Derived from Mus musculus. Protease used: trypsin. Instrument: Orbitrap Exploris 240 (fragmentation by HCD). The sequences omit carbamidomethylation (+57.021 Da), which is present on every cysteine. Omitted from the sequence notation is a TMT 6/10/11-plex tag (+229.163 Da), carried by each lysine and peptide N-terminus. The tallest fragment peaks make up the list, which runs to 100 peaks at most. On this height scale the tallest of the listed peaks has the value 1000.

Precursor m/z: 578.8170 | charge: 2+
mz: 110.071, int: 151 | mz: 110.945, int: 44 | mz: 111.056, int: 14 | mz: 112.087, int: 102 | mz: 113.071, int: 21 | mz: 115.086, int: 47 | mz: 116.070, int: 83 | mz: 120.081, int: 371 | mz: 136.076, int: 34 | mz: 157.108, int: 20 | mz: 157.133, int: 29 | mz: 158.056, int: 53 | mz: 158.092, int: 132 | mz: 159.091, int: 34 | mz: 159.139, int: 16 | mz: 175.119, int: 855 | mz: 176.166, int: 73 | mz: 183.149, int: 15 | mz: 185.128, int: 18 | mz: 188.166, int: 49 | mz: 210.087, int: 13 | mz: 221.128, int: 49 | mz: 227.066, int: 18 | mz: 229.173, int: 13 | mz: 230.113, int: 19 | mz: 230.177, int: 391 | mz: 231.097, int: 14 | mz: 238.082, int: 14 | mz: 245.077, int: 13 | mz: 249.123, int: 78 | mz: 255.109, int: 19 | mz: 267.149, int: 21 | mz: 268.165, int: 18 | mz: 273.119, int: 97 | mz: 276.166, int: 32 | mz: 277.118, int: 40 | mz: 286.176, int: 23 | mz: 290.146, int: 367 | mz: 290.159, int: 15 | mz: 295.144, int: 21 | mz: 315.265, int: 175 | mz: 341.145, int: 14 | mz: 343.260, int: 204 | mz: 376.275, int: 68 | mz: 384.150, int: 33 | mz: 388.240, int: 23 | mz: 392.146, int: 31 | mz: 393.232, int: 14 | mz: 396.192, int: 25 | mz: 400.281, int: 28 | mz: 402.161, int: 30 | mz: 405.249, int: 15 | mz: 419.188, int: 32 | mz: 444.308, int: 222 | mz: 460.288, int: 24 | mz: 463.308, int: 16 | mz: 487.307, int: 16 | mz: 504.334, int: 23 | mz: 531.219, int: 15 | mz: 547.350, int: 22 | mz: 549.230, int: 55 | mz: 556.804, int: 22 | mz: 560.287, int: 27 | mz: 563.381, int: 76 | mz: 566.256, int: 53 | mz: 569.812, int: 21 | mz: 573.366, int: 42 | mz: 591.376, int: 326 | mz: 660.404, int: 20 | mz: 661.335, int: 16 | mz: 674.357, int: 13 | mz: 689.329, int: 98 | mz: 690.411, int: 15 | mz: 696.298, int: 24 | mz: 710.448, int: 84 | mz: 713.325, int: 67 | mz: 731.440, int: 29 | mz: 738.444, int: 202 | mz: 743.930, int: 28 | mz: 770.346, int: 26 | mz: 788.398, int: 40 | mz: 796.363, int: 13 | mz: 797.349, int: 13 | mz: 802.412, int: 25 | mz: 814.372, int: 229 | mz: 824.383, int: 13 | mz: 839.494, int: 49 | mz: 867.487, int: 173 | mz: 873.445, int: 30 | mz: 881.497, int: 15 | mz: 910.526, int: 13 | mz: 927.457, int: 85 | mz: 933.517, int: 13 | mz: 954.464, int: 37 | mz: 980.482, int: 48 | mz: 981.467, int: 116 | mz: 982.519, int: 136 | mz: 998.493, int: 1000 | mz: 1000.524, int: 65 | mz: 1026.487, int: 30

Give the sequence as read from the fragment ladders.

The 2+ precursor ion, m/z 578.8170, has neutral mass 1155.619 Da.

y series, read from the C-terminus, beginning at water plus a proton (19.018):
y1 175.119: +156.101 = R
y2 290.146: +115.027 = D
y3 419.188: +129.042 = E
y4 566.256: +147.068 = F
y5 713.325: +147.069 = F
y6 814.372: +101.047 = T
What is left from the last y ion to MH+: 342.25 = L/I with the terminal +229.16

b ladder (N-terminus first), start = proton (1.007):
b1 343.260: +342.253 = L/I with the terminal +229.16
b2 444.308: +101.048 = T
b3 591.376: +147.068 = F
b4 738.444: +147.068 = F
b5 867.487: +129.043 = E
b6 982.519: +115.032 = D
The whole peptide (MH+ - H2O) lies 156.10 above the last b ion, matching R

Assigned peptide ITFFEDR, theoretical mass 1155.613 Da. The ladders do not distinguish L from I.

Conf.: probable, 90%
Annotated peaks:
* 112.087 = R-NH3 immonium
* 120.081 = F immonium
* 157.108 = y1-H2O
* 158.092 = y1-NH3
* 175.119 = y1
* 221.128 = int. TF-CO
* 227.066 = int. ED-H2O
* 245.077 = int. ED
* 249.123 = int. TF
* 267.149 = int. FF-CO
* 273.119 = y2-NH3
* 277.118 = int. FE
* 290.146 = y2
* 295.144 = int. FF
* 315.265 = a1
* 343.260 = b1
* 392.146 = int. FED
* 396.192 = int. TFF
* 402.161 = y3-NH3
* 419.188 = y3
* 444.308 = b2
* 549.230 = y4-NH3
* 563.381 = a3
* 566.256 = y4
* 569.812 = parent-H2O(2+)
* 573.366 = b3-H2O
* 591.376 = b3
* 696.298 = y5-NH3
* 710.448 = a4
* 713.325 = y5
* 738.444 = b4
* 796.363 = y6-H2O
* 797.349 = y6-NH3
* 814.372 = y6
* 839.494 = a5
* 867.487 = b5
* 982.519 = b6